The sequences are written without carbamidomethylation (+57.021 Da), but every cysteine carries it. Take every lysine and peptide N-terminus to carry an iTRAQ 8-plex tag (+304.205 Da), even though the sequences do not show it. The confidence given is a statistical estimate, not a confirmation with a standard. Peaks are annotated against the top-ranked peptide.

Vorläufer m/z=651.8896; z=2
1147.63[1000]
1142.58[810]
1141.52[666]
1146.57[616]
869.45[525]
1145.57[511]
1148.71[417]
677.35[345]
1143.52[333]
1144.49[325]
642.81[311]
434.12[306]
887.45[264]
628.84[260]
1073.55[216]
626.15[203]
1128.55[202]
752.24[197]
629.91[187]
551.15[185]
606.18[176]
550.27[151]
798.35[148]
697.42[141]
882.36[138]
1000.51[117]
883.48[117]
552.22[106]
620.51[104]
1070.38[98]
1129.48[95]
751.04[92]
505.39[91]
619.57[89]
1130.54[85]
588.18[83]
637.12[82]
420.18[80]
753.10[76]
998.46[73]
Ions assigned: 626.15 y5 | 697.42 y6 +A | 798.35 y7 +T | 869.45 y8 +A | 434.12 b1 +E | 606.18 b3 +AT | 677.35 b4 +A | 887.45 b6 +PL | 1000.51 b7 +I | 1128.55 b8 +Q | 588.18 b3-H2O | 642.81 p-H2O 2+ | 1129.48 b8 iso1
Candidate peptides:
1. EATAPLIQR	very high, 99%
Modified residues: only the fixed ones | Calculated mass: 1301.7610 Da | Precursor mass error: +2.8 ppm | Matched intensity: 29% | Bond coverage: 7 of 8 | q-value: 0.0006 | Taxon: Saccharomyces cerevisiae | Neutral mass: 1301.765 Da | Residues the ladder does not order: P5-L6

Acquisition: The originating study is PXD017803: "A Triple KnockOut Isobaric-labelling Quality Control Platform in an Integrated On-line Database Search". Sample organism: Saccharomyces cerevisiae. Digestion protease: trypsin. The spectra were recorded with CID fragmentation. Fragment tolerance: 0.5 m/z.